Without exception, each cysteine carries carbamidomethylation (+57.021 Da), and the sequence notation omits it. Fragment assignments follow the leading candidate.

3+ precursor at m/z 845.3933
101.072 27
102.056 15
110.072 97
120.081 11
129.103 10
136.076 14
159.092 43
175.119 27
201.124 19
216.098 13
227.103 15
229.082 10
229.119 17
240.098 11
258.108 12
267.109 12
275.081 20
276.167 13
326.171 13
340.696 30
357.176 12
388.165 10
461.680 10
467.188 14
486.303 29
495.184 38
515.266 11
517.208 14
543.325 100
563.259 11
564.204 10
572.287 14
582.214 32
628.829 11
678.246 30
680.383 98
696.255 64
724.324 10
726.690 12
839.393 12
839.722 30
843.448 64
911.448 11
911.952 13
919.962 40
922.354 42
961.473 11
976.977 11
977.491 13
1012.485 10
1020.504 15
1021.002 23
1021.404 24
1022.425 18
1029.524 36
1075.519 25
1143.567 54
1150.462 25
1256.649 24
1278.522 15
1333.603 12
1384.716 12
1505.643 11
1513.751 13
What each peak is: 101.072: Imm-Q, 102.056: Imm-E, 110.072: Imm-H, 136.076: Imm-Y, 159.092: Imm-W, 175.119: y1, 201.124: int EV-CO, 227.103: int PE, 229.082: b2, 229.119: int EV, 240.098: int EQ-H2O, 258.108: int EQ, 267.109: int EH, 276.167: y2, 326.171: int PEV, 340.696: y6++, 357.176: int VEQ, 461.680: b8++, 467.188: a4, 486.303: y4, 495.184: b4, 515.266: y8++, 543.325: y5, 564.204: b5-H2O, 572.287: y9++, 582.214: b5, 628.829: y10++, 678.246: b6-H2O, 680.383: y6, 696.255: b6, 839.393: p-H2O+++, 839.722: p-NH3+++, 843.448: y7, 911.448: y15-NH3++, 911.952: y15-NH3++ isotope, 919.962: y15++, 922.354: b8, 976.977: y16++, 1020.504: y17++, 1021.002: y17++ isotope, 1029.524: y8, 1143.567: y9, 1150.462: b10, 1256.649: y10, 1278.522: b11, 1384.716: y11, 1505.643: b13, 1513.751: y12
Match: [Acetyl]-ADEHSNPEVEQLNWYHGPITR (very strong, 99%)
Mods: acetylation on the N-terminus; Calculated monoisotopic mass: 2533.1622 Da; Matched intensity: 85%; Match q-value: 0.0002

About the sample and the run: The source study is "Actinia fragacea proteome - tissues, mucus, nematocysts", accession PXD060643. Origin (species): Actinia fragacea. Recorded for this sample: extract: SDT buffer protein extract, trypsin digest. The peptides result from digestion with trypsin. For these measurements the instrument was Q Exactive HF and fragmentation was done by HCD.